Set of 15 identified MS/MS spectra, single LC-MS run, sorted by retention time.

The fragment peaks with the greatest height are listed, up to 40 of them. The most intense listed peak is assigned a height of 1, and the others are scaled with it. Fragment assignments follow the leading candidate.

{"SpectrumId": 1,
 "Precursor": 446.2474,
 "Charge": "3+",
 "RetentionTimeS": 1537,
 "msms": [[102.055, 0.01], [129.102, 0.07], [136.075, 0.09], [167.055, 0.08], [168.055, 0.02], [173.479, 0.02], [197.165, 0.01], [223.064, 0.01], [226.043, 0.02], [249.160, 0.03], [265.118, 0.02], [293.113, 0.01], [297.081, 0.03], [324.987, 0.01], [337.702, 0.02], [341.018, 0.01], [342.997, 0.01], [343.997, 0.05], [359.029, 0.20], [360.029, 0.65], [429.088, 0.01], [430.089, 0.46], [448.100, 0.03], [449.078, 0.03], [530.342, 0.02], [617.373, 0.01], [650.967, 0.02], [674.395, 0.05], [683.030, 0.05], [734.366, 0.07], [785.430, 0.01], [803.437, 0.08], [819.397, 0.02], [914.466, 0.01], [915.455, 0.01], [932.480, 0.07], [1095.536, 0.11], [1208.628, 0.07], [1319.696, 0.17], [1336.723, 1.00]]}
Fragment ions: 530.34 = y(4), 617.37 = y(5) +S, 674.40 = y(6) +G, 337.70 = y(6)++, 803.44 = y(7) +E, 932.48 = y(8) +E, 1095.54 = y(9) +Y, 1208.63 = y(10) +L, 785.43 = y(7)-H2O, 914.47 = y(8)-H2O, 915.46 = y(8)-NH3, 1336.72 = prec, 102.06 = imm(E), 136.08 = imm(Y)
Top hit: KLYEEGSNKRL
Conf.: 0.90
Monoisotopic mass: 1335.7147 Da
Cleavages seen: 7 of 10
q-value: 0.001
Taxon: Homo sapiens

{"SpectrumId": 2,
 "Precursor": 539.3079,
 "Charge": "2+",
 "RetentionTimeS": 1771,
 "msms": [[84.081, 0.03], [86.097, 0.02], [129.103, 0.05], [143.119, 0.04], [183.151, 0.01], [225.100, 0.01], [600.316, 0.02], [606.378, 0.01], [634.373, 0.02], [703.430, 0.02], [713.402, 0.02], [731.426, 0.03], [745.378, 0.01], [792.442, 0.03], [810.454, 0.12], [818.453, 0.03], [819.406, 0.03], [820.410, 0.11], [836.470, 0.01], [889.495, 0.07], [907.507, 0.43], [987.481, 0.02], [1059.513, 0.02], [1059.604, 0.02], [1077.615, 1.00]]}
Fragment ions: 600.32 = y(6), 713.40 = y(7) +L, 810.45 = y(8) +P, 907.51 = y(9) +P, 792.44 = y(8)-H2O, 889.50 = y(9)-H2O, 143.12 = a(2), 84.08 = imm(K-NH3), 86.10 = imm(L/I)
Top hit: GLPPLKASHSA
Conf.: 0.90
Monoisotopic mass: 1076.5978 Da
Cleavages seen: 4 of 10
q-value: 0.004
Taxon: Homo sapiens

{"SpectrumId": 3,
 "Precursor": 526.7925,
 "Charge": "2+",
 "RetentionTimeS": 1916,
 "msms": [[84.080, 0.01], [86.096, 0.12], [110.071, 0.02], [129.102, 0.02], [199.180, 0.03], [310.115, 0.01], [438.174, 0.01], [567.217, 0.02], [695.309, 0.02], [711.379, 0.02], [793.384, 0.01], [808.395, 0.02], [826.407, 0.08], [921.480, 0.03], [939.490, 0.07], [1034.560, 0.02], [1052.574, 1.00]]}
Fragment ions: 711.38 = y(6), 826.41 = y(7) +D, 939.49 = y(8) +L, 793.38 = b(7), 921.48 = b(8) +K, 808.40 = y(7)-H2O, 199.18 = a(2), 1052.57 = prec, 310.12 = int. DGH, 438.17 = int. DGHQ, 84.08 = imm(K-NH3), 86.10 = imm(L/I), 110.07 = imm(H)
Top hit: ILDGHQEKI
Conf.: 0.98
Monoisotopic mass: 1051.5662 Da
Cleavages seen: 5 of 8
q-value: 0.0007
Taxon: Homo sapiens

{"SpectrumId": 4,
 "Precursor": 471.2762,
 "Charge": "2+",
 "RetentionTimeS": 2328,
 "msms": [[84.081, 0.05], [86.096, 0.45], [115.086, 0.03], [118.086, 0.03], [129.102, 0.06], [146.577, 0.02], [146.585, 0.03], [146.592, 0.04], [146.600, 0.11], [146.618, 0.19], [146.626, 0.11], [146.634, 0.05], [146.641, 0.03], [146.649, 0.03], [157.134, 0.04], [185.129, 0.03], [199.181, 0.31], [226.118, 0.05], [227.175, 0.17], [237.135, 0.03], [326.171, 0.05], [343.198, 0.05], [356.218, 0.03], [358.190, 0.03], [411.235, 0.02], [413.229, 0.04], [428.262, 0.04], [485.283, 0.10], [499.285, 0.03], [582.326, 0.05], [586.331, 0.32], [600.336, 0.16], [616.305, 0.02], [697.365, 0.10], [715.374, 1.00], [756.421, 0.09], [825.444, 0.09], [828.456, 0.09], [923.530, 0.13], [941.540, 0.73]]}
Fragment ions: 118.09 = y(1) +V, 428.26 = y(4) +PRG, 485.28 = y(5) +G, 586.33 = y(6) +T, 715.37 = y(7) +E, 358.19 = y(7)++, 828.46 = y(8) +I, 227.18 = b(2) +LI, 356.22 = b(3) +E, 411.24 = y(4)-NH3, 697.37 = y(7)-H2O, 199.18 = a(2), 941.54 = prec, 86.10 = imm(L/I)
Top hit: LIETGPRGV
Conf.: 0.99
Monoisotopic mass: 940.5342 Da
Cleavages seen: 6 of 8
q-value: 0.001
Taxon: Homo sapiens

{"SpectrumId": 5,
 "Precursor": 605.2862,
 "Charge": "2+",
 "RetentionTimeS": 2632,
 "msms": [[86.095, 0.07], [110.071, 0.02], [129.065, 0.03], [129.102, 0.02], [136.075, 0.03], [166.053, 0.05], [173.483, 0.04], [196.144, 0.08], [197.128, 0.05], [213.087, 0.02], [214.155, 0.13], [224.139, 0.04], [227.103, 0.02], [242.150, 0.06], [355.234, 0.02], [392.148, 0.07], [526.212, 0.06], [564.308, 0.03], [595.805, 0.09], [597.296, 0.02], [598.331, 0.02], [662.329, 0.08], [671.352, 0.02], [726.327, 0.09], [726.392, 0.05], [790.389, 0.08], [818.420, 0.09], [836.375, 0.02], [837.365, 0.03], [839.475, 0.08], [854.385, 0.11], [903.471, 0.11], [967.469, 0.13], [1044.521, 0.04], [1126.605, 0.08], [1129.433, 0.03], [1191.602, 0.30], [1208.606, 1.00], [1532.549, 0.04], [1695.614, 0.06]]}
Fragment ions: 166.05 = y(1) +M(ox), 392.15 = y(3) +PE, 671.35 = b(5), 818.42 = b(6) +F, 1044.52 = b(8) +PE, 86.10 = imm(L/I), 110.07 = imm(H), 136.08 = imm(Y)
Top hit: KLHEYFPEM(ox)
Conf.: 0.90
Monoisotopic mass: 1208.5536 Da
Cleavages seen: 3 of 8
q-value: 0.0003
Taxon: Homo sapiens

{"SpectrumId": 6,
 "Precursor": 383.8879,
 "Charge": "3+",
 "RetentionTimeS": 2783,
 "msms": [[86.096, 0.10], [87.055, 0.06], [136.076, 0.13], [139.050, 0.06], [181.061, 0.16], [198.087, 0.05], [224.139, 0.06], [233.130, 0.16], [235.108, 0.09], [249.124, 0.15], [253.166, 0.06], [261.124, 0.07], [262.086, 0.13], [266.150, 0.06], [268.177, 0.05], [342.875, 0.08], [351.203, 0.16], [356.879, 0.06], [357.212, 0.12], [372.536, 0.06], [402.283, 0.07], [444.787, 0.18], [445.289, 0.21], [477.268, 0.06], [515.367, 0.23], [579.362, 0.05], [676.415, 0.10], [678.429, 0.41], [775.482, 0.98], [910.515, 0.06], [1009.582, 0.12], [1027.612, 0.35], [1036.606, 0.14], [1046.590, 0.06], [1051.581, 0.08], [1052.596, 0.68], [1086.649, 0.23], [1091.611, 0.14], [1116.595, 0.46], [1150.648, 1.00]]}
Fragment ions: 402.28 = y(3) +RKV, 515.37 = y(4) +L, 678.43 = y(5) +Y, 775.48 = y(6) +P, 444.79 = y(7)++ +I, 262.09 = b(2) +NM(ox), 198.09 = b(2)-CH4SO, 87.06 = a(1), 86.10 = imm(L/I), 136.08 = imm(Y)
Top hit: NM(ox)IPYLRKV
Conf.: 0.99
Monoisotopic mass: 1148.6376 Da
Cleavages seen: 5 of 8
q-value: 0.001
Taxon: Homo sapiens

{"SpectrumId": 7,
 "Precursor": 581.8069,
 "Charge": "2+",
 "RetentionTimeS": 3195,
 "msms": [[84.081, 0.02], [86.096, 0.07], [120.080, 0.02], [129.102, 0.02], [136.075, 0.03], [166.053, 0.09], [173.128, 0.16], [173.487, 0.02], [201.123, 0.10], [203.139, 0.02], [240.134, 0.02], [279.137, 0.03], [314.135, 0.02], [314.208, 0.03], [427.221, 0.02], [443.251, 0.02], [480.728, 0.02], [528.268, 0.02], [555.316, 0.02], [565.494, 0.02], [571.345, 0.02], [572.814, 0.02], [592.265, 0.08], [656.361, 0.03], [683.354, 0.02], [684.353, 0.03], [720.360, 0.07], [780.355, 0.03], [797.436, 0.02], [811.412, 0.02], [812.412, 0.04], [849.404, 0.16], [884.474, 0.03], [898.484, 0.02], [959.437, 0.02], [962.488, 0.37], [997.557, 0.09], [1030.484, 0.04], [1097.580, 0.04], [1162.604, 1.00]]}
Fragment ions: 166.05 = y(1) +M(ox), 279.14 = y(2) +L, 592.27 = y(5) +PSE, 720.36 = y(6) +K, 849.40 = y(7) +E, 962.49 = y(8) +L, 201.12 = b(2) +SL, 314.21 = b(3) +L, 443.25 = b(4) +E, 571.35 = b(5) +K, 884.47 = b(8) +PSE, 997.56 = b(9) +L, 528.27 = y(5)-CH4SO, 656.36 = y(6)-CH4SO, 898.48 = y(8)-CH4SO, 173.13 = a(2), 1162.60 = prec, 314.14 = int. PSE, 427.22 = int. PSEL, 84.08 = imm(K-NH3), 86.10 = imm(L/I)
Top hit: SLLEKPSELM(ox)
Conf.: 0.99
Monoisotopic mass: 1161.5951 Da
Cleavages seen: 6 of 9
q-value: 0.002
Taxon: Homo sapiens

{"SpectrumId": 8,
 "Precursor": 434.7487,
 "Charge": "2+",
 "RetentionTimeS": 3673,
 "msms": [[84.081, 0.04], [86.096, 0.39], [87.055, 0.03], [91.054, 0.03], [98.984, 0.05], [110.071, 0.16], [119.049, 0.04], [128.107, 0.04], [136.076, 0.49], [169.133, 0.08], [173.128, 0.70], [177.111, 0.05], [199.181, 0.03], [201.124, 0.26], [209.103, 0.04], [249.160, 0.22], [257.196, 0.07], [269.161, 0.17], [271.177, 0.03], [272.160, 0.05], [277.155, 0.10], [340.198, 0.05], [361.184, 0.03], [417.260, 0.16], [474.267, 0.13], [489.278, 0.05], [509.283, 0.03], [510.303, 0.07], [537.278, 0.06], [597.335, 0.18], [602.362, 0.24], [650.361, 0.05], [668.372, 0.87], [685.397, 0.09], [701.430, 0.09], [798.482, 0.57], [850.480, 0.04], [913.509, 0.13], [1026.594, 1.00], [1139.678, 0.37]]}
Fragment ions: 269.16 = y(2) +HL, 340.20 = y(3) +A, 510.30 = y(5) +GL, 597.34 = y(6) +S, 668.37 = y(7) +A, 201.12 = b(2) +SI, 272.16 = b(3) +A, 650.36 = y(7)-H2O, 173.13 = a(2), 209.10 = int. AH, 86.10 = imm(L/I), 110.07 = imm(H)
Top hit: SIASGLAHL
Conf.: 0.99
Monoisotopic mass: 867.4814 Da
Cleavages seen: 5 of 8
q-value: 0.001

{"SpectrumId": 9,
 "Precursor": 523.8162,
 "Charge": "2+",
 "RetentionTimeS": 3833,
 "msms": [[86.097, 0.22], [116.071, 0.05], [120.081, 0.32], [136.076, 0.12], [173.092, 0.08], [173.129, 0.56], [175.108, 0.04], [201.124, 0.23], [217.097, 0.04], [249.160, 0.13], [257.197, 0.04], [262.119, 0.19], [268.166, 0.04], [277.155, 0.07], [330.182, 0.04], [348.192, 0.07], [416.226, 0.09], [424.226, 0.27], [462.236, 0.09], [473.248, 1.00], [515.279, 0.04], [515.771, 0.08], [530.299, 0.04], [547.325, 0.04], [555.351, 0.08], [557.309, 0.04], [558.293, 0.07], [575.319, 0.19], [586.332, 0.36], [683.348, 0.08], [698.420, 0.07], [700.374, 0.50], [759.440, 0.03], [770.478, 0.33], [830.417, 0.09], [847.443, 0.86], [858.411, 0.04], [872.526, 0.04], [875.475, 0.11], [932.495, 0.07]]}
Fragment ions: 175.11 = y(2) +GV, 555.35 = y(6), 770.48 = y(8) +SK, 277.16 = b(2) +YI, 759.44 = b(7), 872.53 = b(8) +L, 249.16 = a(2), 86.10 = imm(L/I), 136.08 = imm(Y)
Top hit: YISKPGILGV
Conf.: 0.90
Monoisotopic mass: 1045.6172 Da
Cleavages seen: 4 of 9
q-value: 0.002
Taxon: Homo sapiens
Probably mixed in: SIFNIGSRGP/2 at m/z 524.28, with 116.07 = y(1), 173.09 = y(2), 201.12 = b(2), 348.19 = b(3), 416.23 = y(4), 462.24 = b(4), 473.25 = y(5), 575.32 = b(5), 586.33 = y(6), 700.37 = y(7), 847.44 = y(8), 875.48 = b(8), 932.50 = b(9)

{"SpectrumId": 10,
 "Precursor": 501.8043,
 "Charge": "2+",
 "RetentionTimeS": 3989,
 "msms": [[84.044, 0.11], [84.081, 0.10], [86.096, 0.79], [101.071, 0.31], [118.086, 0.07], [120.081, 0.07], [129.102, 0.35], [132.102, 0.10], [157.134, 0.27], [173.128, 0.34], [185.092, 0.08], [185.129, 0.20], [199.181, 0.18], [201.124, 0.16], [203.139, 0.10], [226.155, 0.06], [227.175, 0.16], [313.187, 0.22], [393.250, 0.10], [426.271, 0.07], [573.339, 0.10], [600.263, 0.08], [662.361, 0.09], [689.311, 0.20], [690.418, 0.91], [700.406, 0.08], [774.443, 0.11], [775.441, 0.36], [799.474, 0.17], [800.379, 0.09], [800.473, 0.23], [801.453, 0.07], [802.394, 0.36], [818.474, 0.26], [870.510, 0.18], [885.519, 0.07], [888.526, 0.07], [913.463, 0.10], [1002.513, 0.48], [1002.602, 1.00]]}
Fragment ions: 118.09 = y(1) +V, 393.25 = y(3) +KF, 690.42 = y(6) +PSI, 818.47 = y(7) +Q, 185.13 = b(2) +AL, 313.19 = b(3) +Q, 885.52 = b(8), 800.47 = y(7)-H2O, 801.45 = y(7)-NH3, 157.13 = a(2), 1002.60 = prec, 426.27 = int. PSIK, 573.34 = int. PSIKF, 84.04 = imm(Q-NH3), 84.08 = imm(K-NH3), 86.10 = imm(L/I), 101.07 = imm(Q), 120.08 = imm(F)
Top hit: ALQPSIKFV
Conf.: 0.99
Monoisotopic mass: 1001.5910 Da
Cleavages seen: 4 of 8
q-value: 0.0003
Taxon: Homo sapiens

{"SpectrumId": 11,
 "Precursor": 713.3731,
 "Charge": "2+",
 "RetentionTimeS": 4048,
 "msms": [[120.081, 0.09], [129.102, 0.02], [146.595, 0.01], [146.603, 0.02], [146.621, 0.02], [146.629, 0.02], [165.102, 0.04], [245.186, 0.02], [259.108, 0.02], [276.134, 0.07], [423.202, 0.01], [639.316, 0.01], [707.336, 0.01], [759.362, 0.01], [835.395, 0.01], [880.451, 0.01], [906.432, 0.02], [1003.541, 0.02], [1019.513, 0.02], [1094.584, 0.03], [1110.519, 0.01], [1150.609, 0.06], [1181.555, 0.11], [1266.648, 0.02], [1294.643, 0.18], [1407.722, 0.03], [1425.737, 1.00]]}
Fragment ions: 245.19 = y(2) +LL, 1003.54 = y(9), 1150.61 = y(10) +F, 276.13 = b(2) +FQ, 423.20 = b(3) +F, 1110.52 = b(9), 1181.56 = b(10) +A, 1294.64 = b(11) +L, 259.11 = b(2)-NH3, 639.32 = b(11)-NH3++, 1266.65 = a(11), 1425.74 = prec, 120.08 = imm(F)
Top hit: FQFSSEKQQALL
Conf.: 0.90
Monoisotopic mass: 1424.7300 Da
Cleavages seen: 5 of 11
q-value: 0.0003
Taxon: Homo sapiens

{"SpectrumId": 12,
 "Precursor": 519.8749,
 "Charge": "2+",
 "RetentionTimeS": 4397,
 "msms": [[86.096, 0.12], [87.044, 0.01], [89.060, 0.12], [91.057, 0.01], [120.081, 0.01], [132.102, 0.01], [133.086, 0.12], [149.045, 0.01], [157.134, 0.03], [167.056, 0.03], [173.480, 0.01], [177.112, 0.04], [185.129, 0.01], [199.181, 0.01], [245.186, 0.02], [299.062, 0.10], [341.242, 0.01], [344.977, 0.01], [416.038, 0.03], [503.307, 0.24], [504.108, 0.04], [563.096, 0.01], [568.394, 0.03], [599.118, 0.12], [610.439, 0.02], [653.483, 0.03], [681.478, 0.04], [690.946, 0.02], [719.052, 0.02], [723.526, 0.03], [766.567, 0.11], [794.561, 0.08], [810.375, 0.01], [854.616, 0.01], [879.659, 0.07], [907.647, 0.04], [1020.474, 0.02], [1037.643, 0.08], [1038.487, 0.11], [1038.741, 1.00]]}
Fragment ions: 132.10 = y(1) +L, 245.19 = y(2) +L, 854.62 = y(7), 185.13 = b(2) +AL, 568.39 = b(5) +VRK, 681.48 = b(6) +L, 341.24 = b(6)++, 794.56 = b(7) +I, 907.65 = b(8) +L, 157.13 = a(2), 653.48 = a(6), 766.57 = a(7), 1038.74 = prec, 86.10 = imm(L/I)
Top hit: ALVRKLILL
Conf.: 0.90
Monoisotopic mass: 1037.7325 Da
Cleavages seen: 5 of 8
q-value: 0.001
Taxon: Homo sapiens

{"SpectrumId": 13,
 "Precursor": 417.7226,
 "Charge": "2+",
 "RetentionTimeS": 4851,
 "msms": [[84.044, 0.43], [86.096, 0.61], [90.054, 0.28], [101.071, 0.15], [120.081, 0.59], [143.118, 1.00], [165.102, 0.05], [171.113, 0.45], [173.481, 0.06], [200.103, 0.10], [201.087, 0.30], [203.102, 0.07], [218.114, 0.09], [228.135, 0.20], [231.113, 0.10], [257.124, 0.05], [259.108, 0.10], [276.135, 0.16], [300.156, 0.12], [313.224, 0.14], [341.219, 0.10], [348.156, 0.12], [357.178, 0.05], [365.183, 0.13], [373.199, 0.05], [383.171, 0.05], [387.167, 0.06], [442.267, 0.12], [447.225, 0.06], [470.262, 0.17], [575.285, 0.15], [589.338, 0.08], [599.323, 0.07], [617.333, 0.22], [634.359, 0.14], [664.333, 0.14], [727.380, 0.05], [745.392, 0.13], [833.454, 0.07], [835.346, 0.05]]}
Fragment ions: 90.05 = y(1) +A, 218.11 = y(2) +Q, 365.18 = y(3) +F, 664.33 = y(6) +GLE, 171.11 = b(2) +GL, 228.14 = b(3) +G, 341.22 = b(4) +L, 470.26 = b(5) +E, 617.33 = b(6) +F, 745.39 = b(7) +Q, 200.10 = y(2)-H2O, 201.09 = y(2)-NH3, 348.16 = y(3)-NH3, 599.32 = b(6)-H2O, 727.38 = b(7)-H2O, 143.12 = a(2), 313.22 = a(4), 442.27 = a(5), 589.34 = a(6), 276.14 = int. FQ, 300.16 = int. GLE, 447.23 = int. GLEF, 84.04 = imm(E-H2O), 86.10 = imm(L/I), 101.07 = imm(Q), 120.08 = imm(F)
Top hit: GLGLEFQA
Conf.: 0.99
Monoisotopic mass: 833.4283 Da
Cleavages seen: 6 of 7
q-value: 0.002
Taxon: Homo sapiens

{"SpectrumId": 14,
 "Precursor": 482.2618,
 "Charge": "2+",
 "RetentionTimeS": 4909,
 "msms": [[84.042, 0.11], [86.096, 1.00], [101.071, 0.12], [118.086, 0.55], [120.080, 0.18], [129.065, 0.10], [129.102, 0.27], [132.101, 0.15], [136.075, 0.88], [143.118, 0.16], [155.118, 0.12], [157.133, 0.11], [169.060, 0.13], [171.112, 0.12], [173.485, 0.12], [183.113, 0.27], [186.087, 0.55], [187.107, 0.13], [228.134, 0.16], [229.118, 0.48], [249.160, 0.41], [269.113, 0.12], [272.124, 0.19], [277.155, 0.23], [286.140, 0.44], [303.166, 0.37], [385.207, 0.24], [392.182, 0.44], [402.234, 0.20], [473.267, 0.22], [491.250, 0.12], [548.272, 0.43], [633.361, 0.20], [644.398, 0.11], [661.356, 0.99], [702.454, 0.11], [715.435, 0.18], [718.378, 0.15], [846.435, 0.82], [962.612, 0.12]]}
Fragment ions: 118.09 = y(1) +V, 303.17 = y(3) +GQ, 473.27 = y(5) +GI, 277.16 = b(2) +YL, 392.18 = b(3) +D, 491.25 = b(4) +V, 548.27 = b(5) +G, 661.36 = b(6) +I, 718.38 = b(7) +G, 846.44 = b(8) +Q, 228.13 = y(2)-H2O, 229.12 = y(2)-NH3, 286.14 = y(3)-NH3, 249.16 = a(2), 633.36 = a(6), 143.12 = int. GI-CO, 171.11 = int. GI, 186.09 = int. GQ, 272.12 = int. DVG, 385.21 = int. LDVG, 86.10 = imm(L/I), 101.07 = imm(Q), 136.08 = imm(Y)
Top hit: YLDVGIGQV
Conf.: 0.99
Monoisotopic mass: 962.5073 Da
Cleavages seen: 7 of 8
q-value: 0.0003
Taxon: Homo sapiens

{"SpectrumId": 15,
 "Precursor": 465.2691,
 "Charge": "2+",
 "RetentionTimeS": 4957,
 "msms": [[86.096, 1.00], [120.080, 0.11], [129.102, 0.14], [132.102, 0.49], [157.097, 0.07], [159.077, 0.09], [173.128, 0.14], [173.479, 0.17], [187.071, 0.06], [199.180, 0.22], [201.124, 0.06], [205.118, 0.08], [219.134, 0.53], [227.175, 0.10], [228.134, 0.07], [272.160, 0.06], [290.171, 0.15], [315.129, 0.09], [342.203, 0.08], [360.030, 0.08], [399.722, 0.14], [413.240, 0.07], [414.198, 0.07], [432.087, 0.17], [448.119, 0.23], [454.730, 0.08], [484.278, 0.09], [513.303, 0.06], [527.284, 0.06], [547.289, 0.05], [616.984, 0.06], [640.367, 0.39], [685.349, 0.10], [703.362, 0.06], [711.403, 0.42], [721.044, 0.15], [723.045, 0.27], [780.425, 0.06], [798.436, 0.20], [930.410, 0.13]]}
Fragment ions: 132.10 = y(1) +L, 219.13 = y(2) +S, 290.17 = y(3) +A, 703.36 = y(8), 227.18 = b(2) +LL, 342.20 = b(3) +D, 413.24 = b(4) +A, 484.28 = b(5) +A, 640.37 = b(7) +GV, 711.40 = b(8) +A, 798.44 = b(9) +S, 201.12 = y(2)-H2O, 272.16 = y(3)-H2O, 685.35 = y(8)-H2O, 780.43 = b(9)-H2O, 199.18 = a(2), 129.10 = int. GV-CO, 157.10 = int. GV, 159.08 = int. AS, 187.07 = int. DA, 228.13 = int. AGV, 315.13 = int. DAAG, 86.10 = imm(L/I)
Top hit: LLDAAGVASL
Conf.: 0.99
Monoisotopic mass: 928.5229 Da
Cleavages seen: 7 of 9
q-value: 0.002
Taxon: Homo sapiens

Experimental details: Sample: Homo sapiens. The study characterises the HLA class I immunopeptidome of an Ewing sarcoma cell line expressing HLA-A*02:01 to find presented epitopes of the tumour-associated antigen LOXHD1. Cells were analysed before and after interferon gamma exposure, and the eluted peptides were fractionated into pools before LC-MS. Sample details: run type: fraction series; strain: SK-N-MC expressing HLA-A*02:01; material: cells; health: Ewing sarcoma; treatment: untreated; extract: HLA class I peptides (bb7.2 immunoprecipitation); fraction: 3. Digestion protocol: none (no protease). Instrument = Orbitrap Fusion.